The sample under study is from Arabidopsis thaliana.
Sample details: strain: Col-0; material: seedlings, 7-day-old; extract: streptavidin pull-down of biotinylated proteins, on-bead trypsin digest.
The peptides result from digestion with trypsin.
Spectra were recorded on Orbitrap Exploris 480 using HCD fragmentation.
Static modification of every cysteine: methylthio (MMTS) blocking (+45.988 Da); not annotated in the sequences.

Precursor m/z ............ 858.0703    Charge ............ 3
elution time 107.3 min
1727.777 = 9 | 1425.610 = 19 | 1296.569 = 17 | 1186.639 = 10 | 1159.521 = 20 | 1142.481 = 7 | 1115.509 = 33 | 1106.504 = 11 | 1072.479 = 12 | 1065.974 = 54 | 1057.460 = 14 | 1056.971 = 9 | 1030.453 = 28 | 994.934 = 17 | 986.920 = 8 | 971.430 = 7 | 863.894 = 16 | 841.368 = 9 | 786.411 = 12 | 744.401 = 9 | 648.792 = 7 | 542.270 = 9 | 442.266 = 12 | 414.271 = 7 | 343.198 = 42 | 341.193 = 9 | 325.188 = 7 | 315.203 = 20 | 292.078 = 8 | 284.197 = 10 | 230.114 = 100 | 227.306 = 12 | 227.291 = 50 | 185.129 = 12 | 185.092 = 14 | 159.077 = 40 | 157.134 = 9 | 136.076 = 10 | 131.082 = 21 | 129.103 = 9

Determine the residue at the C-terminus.
That is lysine (K).

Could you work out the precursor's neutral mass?
2571.189 Da, calculated as (m/z − 1.00728) × 3.

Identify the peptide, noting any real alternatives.
SAALVAACISTIEHSTWNESNHGK
Probability correct: 99%

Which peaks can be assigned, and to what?
129.103 = y1-H2O, 131.082 = a2, 157.134 = int AL-CO, 159.077 = b2, 185.129 = int AL, 230.114 = b3, 284.197 = int ALV, 292.078 = int AAC, 315.203 = a4, 325.188 = b4-H2O, 341.193 = y3, 343.198 = b4, 414.271 = a5, 442.266 = b5, 542.270 = y5, 648.792 = y11^2, 863.894 = y15^2, 971.430 = y8, 994.934 = y17^2, 1030.453 = y18^2, 1056.971 = y19-H2O^2, 1057.460 = y19-NH3^2, 1065.974 = y19^2, 1072.479 = y9, 1106.504 = y20-H2O^2, 1115.509 = y20^2, 1142.481 = y10-NH3, 1159.521 = y10, 1296.569 = y11, 1425.610 = y12

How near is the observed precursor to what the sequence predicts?
The computed m/z is 858.0688; the error is therefore +1.7 ppm.

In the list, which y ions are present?
y3, y5, y8, y9, y10, y11, y12, y15, y17, y18, y19 and y20.

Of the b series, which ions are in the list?
b2, b3, b4 and b5.

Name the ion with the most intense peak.
The peak at m/z 230.114 is b3: the first 3 residues (SAA), charge 1+.